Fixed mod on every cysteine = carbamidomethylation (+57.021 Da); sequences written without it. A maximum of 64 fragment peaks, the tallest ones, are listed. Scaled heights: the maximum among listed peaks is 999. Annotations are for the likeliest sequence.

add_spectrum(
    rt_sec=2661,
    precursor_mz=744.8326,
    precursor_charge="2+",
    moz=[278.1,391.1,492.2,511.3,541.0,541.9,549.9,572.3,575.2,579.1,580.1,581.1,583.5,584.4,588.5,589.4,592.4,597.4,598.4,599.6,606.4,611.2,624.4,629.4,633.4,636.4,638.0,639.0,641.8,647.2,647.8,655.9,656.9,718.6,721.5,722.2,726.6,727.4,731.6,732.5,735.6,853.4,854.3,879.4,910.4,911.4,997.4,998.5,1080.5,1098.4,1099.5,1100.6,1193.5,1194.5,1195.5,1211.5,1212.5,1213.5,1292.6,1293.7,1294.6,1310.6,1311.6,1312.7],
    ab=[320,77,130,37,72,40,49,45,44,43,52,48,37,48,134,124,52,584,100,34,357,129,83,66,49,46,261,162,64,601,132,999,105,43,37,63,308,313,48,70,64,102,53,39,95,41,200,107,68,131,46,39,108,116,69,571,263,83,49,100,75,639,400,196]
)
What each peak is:
y2: 278.1
y3: 391.1
y4: 492.2
y5: 579.1
b11²⁺: 606.4
b5: 611.2
y6: 636.4
b12²⁺: 655.9
b6-NH3: 722.2
b7: 853.4
b7+i: 854.3
b8: 910.4
b8+i: 911.4
b9: 997.4
b9+i: 998.5
b10-H2O: 1080.5
b10: 1098.4
b10+i: 1099.5
b11-H2O: 1193.5
b11-NH3: 1194.5
b11-NH3+i: 1195.5
b11: 1211.5
b11+i: 1212.5
b12-H2O: 1292.6
b12-NH3: 1293.7
b12-NH3+i: 1294.6
b12: 1310.6
b12+i: 1311.6
Potential peptides:
#1 DLHNMQNGSTLVC, probability 99%
Theoretical neutral mass: 1487.6497 Da
Mass error: +0.6 ppm
Share of listed intensity explained: 56%
Bond coverage: 7 of 12
Protein match: Methylcytosine dioxygenase TET2 (TET2, Q6N021)
Protein positions: 1384-1396
Species: Homo sapiens

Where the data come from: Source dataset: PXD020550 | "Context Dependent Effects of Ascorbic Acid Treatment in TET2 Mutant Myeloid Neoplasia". Source organism: Homo sapiens. TET2 band excised from SDS-PAGE gel, destained, in-gel digested; LC-MS/MS on LTQ Orbitrap Elite; searched in Proteome Discoverer for lysine acetylation, label-free quantification of peptide peak areas. For digestion, trypsin was used. For these measurements the instrument was LTQ Orbitrap Elite and fragmentation was done by CID. The fragment scans are low resolution (about ±0.5 m/z).